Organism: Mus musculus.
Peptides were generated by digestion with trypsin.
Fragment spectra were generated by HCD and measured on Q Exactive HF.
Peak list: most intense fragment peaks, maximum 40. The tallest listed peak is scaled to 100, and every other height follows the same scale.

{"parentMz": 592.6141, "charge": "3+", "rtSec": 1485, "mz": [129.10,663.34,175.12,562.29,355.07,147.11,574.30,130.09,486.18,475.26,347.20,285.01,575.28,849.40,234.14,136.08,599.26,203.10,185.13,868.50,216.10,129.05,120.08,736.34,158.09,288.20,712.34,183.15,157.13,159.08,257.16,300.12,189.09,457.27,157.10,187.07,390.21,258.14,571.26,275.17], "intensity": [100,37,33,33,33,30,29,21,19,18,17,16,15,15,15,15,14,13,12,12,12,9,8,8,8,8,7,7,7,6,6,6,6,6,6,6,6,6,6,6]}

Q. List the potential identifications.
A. STC[+57.0215]HILGGTGETSQTAR
Confidence in the match: firm, 99%

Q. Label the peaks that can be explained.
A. 663.34 (y6) | 175.12 (y1) | 562.29 (y5) | 486.18 (b4) | 475.26 (y4) | 347.20 (y3) | 849.40 (y8) | 599.26 (b5) | 216.10 (internal GGT) | 158.09 (y1-NH3) | 712.34 (b6) | 189.09 (b2)

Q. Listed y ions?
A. y1, y3, y4, y5, y6 and y8.

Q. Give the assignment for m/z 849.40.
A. What appears at m/z 849.40 is y8, namely the last 8 residues (GETSQTAR), charge 1+.

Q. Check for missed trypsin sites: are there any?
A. No site was missed.